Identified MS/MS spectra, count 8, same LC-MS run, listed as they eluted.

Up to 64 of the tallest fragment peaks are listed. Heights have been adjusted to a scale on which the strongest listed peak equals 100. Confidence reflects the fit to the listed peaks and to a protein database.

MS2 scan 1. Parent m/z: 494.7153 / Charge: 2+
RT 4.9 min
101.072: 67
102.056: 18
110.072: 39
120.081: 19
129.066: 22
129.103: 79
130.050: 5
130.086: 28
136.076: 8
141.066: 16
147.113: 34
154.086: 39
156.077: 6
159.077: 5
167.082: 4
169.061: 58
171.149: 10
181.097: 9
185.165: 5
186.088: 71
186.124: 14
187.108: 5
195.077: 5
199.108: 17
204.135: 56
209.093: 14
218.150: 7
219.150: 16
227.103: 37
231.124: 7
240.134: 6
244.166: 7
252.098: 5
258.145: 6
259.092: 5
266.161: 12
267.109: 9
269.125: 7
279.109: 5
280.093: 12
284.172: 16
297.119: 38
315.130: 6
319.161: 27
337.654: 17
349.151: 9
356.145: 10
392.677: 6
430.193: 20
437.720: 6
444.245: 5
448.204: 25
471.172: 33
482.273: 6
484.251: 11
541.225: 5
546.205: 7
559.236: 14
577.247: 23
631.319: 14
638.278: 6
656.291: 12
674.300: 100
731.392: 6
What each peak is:
m/z 147.11: y1
m/z 204.14: y2
m/z 319.16: y3
m/z 448.20: y4
m/z 577.25: y5
m/z 674.30: y6
m/z 337.65: y6(2+)
m/z 430.19: y8(2+)
m/z 315.13: b3
m/z 541.23: b5
m/z 129.10: y1-H2O
m/z 130.09: y1-NH3
m/z 186.12: y2-H2O
m/z 187.11: y2-NH3
m/z 559.24: y5-H2O
m/z 656.29: y6-H2O
m/z 392.68: y7-H2O(2+)
m/z 169.06: b2-H2O
m/z 297.12: b3-H2O
m/z 102.06: a1
m/z 159.08: a2
m/z 186.09: int GQ
m/z 199.11: int PE-CO
m/z 209.09: int PE-H2O
m/z 227.10: int PE
m/z 259.09: int EE
m/z 356.15: int PEE
m/z 471.17: int PEED
m/z 101.07: Q immonium
Top hit: EGQPEEDGK (99%)
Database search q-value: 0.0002
Precursor neutral mass: 987.416 Da
Residues whose order the peaks leave open: G2-Q3

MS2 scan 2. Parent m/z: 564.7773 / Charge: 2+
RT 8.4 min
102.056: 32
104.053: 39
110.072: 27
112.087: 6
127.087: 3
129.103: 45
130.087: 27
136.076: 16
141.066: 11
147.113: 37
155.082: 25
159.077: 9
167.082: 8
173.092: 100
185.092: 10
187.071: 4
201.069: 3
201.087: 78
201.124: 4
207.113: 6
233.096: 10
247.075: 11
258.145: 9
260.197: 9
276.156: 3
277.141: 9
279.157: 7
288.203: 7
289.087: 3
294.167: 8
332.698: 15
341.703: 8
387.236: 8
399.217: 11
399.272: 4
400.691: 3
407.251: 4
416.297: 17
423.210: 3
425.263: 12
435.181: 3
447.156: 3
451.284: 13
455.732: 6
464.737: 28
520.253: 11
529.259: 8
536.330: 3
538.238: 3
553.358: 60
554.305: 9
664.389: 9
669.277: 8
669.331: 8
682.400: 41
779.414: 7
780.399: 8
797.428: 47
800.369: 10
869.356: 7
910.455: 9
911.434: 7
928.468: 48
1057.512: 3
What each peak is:
m/z 147.11: y1
m/z 260.20: y2
m/z 416.30: y3
m/z 553.36: y4
m/z 682.40: y5
m/z 341.70: y5(2+)
m/z 797.43: y6
m/z 399.22: y6(2+)
m/z 928.47: y7
m/z 464.74: y7(2+)
m/z 1057.51: y8
m/z 529.26: y8(2+)
m/z 201.09: b2
m/z 447.16: b4
m/z 869.36: b7
m/z 435.18: b7(2+)
m/z 129.10: y1-H2O
m/z 130.09: y1-NH3
m/z 399.27: y3-NH3
m/z 536.33: y4-NH3
m/z 664.39: y5-H2O
m/z 332.70: y5-H2O(2+)
m/z 779.41: y6-H2O
m/z 780.40: y6-NH3
m/z 910.46: y7-H2O
m/z 911.43: y7-NH3
m/z 455.73: y7-H2O(2+)
m/z 520.25: y8-H2O(2+)
m/z 173.09: a2
m/z 247.08: int MD
m/z 294.17: int HR
m/z 407.25: int HRL
m/z 423.21: int EHR
m/z 538.24: int DEHR
m/z 102.06: E immonium
m/z 104.05: M immonium
m/z 110.07: H immonium
m/z 112.09: R-NH3 immonium
Top hit: AEMDEHRLK (99%)
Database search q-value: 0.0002
Precursor neutral mass: 1127.540 Da
Residues whose order the peaks leave open: none

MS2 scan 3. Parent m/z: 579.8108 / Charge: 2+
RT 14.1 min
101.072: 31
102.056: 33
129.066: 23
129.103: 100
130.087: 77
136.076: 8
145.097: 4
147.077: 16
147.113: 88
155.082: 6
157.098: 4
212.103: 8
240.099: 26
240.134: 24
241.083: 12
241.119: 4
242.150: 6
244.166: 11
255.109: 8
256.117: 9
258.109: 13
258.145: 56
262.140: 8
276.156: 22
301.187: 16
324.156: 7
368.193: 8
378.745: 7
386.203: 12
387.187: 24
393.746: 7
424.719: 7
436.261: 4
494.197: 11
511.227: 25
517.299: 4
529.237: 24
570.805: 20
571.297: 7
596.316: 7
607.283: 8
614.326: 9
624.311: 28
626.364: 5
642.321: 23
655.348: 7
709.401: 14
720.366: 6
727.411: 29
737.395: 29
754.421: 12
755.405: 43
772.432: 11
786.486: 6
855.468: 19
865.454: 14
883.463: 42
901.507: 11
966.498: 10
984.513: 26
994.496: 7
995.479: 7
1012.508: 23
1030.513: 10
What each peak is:
m/z 147.11: y1
m/z 276.16: y2
m/z 517.30: y4
m/z 786.49: y6
m/z 393.75: y6(2+)
m/z 901.51: y7
m/z 258.11: b2
m/z 529.24: b4
m/z 642.32: b5
m/z 755.41: b6
m/z 883.46: b7
m/z 1012.51: b8
m/z 129.10: y1-H2O
m/z 130.09: y1-NH3
m/z 258.15: y2-H2O
m/z 386.20: y3-H2O
m/z 387.19: y3-NH3
m/z 240.10: b2-H2O
m/z 241.08: b2-NH3
m/z 511.23: b4-H2O
m/z 256.12: b4-H2O(2+)
m/z 624.31: b5-H2O
m/z 737.40: b6-H2O
m/z 865.45: b7-H2O
m/z 994.50: b8-H2O
m/z 995.48: b8-NH3
m/z 102.06: a1
m/z 614.33: a5
m/z 727.41: a6
m/z 855.47: a7
m/z 984.51: a8
m/z 570.81: prec-H2O(2+)
m/z 571.30: prec-NH3(2+)
m/z 242.15: int LQ
m/z 101.07: Q immonium
Top hit: EQDRLLQEK (99%)
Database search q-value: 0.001
Precursor neutral mass: 1157.607 Da
Residues whose order the peaks leave open: E1-Q2

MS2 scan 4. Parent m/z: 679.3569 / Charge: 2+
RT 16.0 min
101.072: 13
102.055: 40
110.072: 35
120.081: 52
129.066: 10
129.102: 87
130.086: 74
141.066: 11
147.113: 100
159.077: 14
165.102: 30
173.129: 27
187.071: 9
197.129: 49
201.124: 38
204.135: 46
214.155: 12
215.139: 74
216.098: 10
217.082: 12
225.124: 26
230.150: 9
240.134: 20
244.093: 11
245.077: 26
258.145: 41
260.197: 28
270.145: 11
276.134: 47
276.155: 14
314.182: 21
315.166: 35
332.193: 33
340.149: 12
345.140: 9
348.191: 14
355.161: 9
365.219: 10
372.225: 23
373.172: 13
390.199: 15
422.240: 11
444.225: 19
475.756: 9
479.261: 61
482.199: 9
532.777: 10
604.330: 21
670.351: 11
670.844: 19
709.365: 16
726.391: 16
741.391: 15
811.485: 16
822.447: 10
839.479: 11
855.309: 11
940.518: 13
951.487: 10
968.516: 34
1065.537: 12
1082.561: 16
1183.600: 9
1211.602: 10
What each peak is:
m/z 147.11: y1
m/z 276.16: y2
m/z 390.20: y3
m/z 726.39: b6
m/z 839.48: b7
m/z 968.52: b8
m/z 1082.56: b9
m/z 1211.60: b10
m/z 129.10: y1-H2O
m/z 130.09: y1-NH3
m/z 258.15: y2-H2O
m/z 373.17: y3-NH3
m/z 225.12: b2-NH3
m/z 709.37: b6-NH3
m/z 822.45: b7-NH3
m/z 951.49: b8-NH3
m/z 475.76: b8-H2O(2+)
m/z 1065.54: b9-NH3
m/z 532.78: b9-H2O(2+)
m/z 101.07: a1
m/z 214.16: a2
m/z 811.49: a7
m/z 940.52: a8
m/z 1183.60: a10
m/z 670.35: prec-H2O(2+)
m/z 670.84: prec-NH3(2+)
m/z 102.06: E immonium
Top hit: QLERAQLENEK (99%)
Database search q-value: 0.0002
Precursor neutral mass: 1356.699 Da
Residues whose order the peaks leave open: Q1-Q6

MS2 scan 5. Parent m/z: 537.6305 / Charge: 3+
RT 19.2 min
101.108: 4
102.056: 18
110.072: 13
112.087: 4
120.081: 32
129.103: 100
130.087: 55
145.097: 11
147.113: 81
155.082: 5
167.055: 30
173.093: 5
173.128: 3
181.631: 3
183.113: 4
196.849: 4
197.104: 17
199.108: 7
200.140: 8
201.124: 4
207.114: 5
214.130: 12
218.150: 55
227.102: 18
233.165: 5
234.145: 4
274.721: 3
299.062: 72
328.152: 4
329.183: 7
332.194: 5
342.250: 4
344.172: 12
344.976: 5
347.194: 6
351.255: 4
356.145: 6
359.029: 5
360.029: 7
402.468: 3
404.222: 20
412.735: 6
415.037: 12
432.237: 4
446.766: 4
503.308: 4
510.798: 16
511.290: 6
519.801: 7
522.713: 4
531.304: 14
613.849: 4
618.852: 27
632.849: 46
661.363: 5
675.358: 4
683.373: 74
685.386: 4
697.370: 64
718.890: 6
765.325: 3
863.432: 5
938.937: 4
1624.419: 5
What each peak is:
m/z 147.11: y1
m/z 218.15: y2
m/z 347.19: y3
m/z 214.13: b2
m/z 432.24: b4
m/z 531.30: b5
m/z 412.74: b7(2+)
m/z 519.80: b9(2+)
m/z 632.85: b11(2+)
m/z 697.37: b12(2+)
m/z 129.10: y1-H2O
m/z 130.09: y1-NH3
m/z 200.14: y2-H2O
m/z 201.12: y2-NH3
m/z 329.18: y3-H2O
m/z 197.10: b2-NH3
m/z 344.17: b3-NH3
m/z 404.22: b7-NH3(2+)
m/z 510.80: b9-H2O(2+)
m/z 511.29: b9-NH3(2+)
m/z 503.31: a5
m/z 199.11: int TP
m/z 227.10: int PE
m/z 328.15: int TPE
m/z 356.15: int PEE
m/z 101.11: K immonium
m/z 102.06: E immonium
m/z 110.07: H immonium
m/z 112.09: R-NH3 immonium
m/z 120.08: F immonium
Top hit: GRFAVHRITPEEAK (99%)
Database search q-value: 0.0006
Precursor neutral mass: 1609.870 Da
Residues whose order the peaks leave open: G1-R2, F3-A4, H6-R7, I8-T9, P10-E11

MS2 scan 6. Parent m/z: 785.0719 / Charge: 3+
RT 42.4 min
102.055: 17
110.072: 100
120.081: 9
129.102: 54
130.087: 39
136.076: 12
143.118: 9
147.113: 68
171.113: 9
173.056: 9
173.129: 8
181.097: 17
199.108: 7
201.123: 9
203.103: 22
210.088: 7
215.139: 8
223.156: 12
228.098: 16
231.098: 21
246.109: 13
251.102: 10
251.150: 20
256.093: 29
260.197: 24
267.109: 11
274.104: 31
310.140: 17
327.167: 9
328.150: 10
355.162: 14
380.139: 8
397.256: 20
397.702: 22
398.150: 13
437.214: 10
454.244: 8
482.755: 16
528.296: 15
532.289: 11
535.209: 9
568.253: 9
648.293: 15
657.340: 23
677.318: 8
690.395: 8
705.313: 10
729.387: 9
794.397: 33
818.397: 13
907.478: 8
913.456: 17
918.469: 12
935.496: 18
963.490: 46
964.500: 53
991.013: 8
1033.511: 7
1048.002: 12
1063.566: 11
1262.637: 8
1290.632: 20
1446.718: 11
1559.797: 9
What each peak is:
m/z 147.11: y1
m/z 260.20: y2
m/z 397.26: y3
m/z 528.30: y4
m/z 657.34: y5
m/z 794.40: y6
m/z 397.70: y6(2+)
m/z 907.48: y7
m/z 454.24: y7(2+)
m/z 964.50: y8
m/z 482.76: y8(2+)
m/z 1063.57: y9
m/z 532.29: y9(2+)
m/z 991.01: y17(2+)
m/z 173.06: b2
m/z 274.10: b3
m/z 729.39: b7
m/z 963.49: b9
m/z 1290.63: b12
m/z 1446.72: b14
m/z 1559.80: b15
m/z 913.46: b17(2+)
m/z 129.10: y1-H2O
m/z 130.09: y1-NH3
m/z 256.09: b3-H2O
m/z 355.16: b4-H2O
m/z 246.11: a3
m/z 935.50: a9
m/z 1262.64: a12
m/z 143.12: int GL-CO
m/z 171.11: int GL
m/z 173.13: int TV-CO
m/z 181.10: int PT-H2O
m/z 199.11: int PT
m/z 201.12: int TV
m/z 203.10: int TE-CO
m/z 223.16: int LH-CO
m/z 231.10: int TE
m/z 251.15: int LH
m/z 267.11: int HE
m/z 310.14: int PTE-H2O
m/z 328.15: int PTE
m/z 380.14: int HEM-H2O
m/z 398.15: int HEM
m/z 437.21: int GLHE
m/z 535.21: int HEMH
m/z 102.06: E immonium
m/z 110.07: H immonium
m/z 136.08: Y immonium
Top hit: DGTVTVRYAPTEVGLHEMHIK (99%)
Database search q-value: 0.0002
Precursor neutral mass: 2352.194 Da
Residues whose order the peaks leave open: D1-G2, T5-R7, Y8-A9, P10-E12

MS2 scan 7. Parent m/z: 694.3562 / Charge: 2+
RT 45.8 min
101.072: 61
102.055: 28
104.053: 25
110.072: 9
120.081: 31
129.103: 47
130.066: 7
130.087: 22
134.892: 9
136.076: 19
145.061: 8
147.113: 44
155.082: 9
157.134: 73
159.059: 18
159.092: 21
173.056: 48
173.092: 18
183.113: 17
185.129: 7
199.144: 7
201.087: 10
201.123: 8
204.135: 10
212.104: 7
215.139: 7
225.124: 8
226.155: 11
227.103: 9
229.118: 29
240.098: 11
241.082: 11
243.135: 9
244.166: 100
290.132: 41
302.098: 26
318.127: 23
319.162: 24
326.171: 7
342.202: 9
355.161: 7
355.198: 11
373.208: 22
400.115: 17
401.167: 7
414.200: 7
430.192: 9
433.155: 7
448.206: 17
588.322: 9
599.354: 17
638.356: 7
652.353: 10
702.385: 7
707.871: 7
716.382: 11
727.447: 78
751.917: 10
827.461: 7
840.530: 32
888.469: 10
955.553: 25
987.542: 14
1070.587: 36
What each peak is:
m/z 147.11: y1
m/z 727.45: y6
m/z 840.53: y7
m/z 955.55: y8
m/z 1070.59: y9
m/z 318.13: b2
m/z 433.16: b3
m/z 129.10: y1-H2O
m/z 130.09: y1-NH3
m/z 290.13: a2
m/z 326.17: int DLP
m/z 102.06: E immonium
m/z 104.05: M immonium
m/z 159.09: W immonium
Top hit: MWDDLPEVVRK (99%)
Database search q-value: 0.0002
Precursor neutral mass: 1386.698 Da
Residues whose order the peaks leave open: M1-W2, P6-R10

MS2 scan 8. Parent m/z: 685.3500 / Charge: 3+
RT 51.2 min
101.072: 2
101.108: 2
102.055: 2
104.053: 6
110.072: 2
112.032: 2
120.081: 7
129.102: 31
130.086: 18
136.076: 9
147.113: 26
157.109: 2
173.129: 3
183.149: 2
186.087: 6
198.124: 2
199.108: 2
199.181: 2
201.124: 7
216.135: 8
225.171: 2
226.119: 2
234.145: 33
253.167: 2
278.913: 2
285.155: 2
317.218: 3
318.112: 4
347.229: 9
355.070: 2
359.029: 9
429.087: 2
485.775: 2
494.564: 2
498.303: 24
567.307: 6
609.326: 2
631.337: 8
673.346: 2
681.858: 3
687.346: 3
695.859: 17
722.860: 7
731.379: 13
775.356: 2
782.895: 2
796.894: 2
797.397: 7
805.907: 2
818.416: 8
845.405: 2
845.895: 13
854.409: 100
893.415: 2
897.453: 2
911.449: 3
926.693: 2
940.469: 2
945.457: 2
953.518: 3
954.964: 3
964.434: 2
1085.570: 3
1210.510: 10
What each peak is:
m/z 147.11: y1
m/z 234.15: y2
m/z 347.23: y3
m/z 498.30: b4
m/z 485.78: b9(2+)
m/z 567.31: b10(2+)
m/z 631.34: b11(2+)
m/z 695.86: b12(2+)
m/z 731.38: b13(2+)
m/z 796.89: b14(2+)
m/z 854.41: b15(2+)
m/z 129.10: y1-H2O
m/z 130.09: y1-NH3
m/z 216.14: y2-H2O
m/z 940.47: y17-H2O(2+)
m/z 253.17: b2-NH3
m/z 953.52: b9-NH3
m/z 687.35: b12-NH3(2+)
m/z 722.86: b13-NH3(2+)
m/z 845.41: b15-H2O(2+)
m/z 845.90: b15-NH3(2+)
m/z 945.46: b17-H2O(2+)
m/z 173.13: int IS-CO
m/z 201.12: int IS
m/z 318.11: int AMD
m/z 101.07: Q immonium
m/z 101.11: K immonium
m/z 102.06: E immonium
m/z 104.05: M immonium
m/z 136.08: Y immonium
Top hit: RIIDSARSAYQEAMDISK (99%)
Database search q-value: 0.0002
Precursor neutral mass: 2053.028 Da
Residues whose order the peaks leave open: R1-D4, S5-A9

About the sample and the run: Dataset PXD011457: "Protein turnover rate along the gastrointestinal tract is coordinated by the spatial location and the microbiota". The origin of the sample is Mus musculus. Sample conditions: treatment: germ-free. Digestion: trypsin. Fragmentation method: HCD.